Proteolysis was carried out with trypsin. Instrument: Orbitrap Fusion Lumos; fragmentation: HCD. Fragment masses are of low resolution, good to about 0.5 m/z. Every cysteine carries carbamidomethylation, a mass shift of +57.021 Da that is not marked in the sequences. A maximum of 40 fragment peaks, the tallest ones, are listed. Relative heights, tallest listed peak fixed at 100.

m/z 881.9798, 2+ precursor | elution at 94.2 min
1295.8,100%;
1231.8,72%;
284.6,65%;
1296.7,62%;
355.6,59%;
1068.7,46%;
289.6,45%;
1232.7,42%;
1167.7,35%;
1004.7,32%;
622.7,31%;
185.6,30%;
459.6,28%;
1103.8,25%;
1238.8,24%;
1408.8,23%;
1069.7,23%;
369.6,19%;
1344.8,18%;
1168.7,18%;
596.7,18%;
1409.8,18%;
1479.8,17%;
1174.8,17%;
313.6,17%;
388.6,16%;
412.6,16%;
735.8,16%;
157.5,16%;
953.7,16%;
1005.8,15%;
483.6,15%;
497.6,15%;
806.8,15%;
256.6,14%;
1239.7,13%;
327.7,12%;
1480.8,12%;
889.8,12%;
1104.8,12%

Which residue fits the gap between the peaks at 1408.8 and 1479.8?
The separation is 71.0, consistent with alanine (A) at residue mass 71.0.

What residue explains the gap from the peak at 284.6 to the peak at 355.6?
The gap equals 71.0 and corresponds to alanine (A), which has a residue mass of 71.0.

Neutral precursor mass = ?
1761.945 Da; that is (m/z − 1.00728) times 2.

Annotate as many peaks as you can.
y_3 289.6
y_4 388.6
y_5 459.6
y_6 622.7
y_7 735.8
y_8 806.8
y_9 953.7
y_10 1068.7
y_11 1167.7
y_12 1238.8
y_13 1295.8
y_14 1408.8
y_15 1479.8
b_2 185.6
b_3 284.6
b_4 355.6
b_7 596.7
a_3 256.6
a_4 327.7
a_6 497.6
a_2 or y_1-H2O 157.5
y_10 isotope 1069.7
y_11 isotope 1168.7
y_12 isotope 1239.7
y_13 isotope 1296.7
y_14 isotope 1409.8
y_15 isotope 1480.8

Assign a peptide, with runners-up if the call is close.
1. ALVALGAVDM(ox)ALYAVGGR - almost certain, 99%

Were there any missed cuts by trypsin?
It has none.

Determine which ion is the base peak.
Identity of m/z 1295.8: y_13 - the last 13 residues (GAVDMALYAVGGR), charge 1+.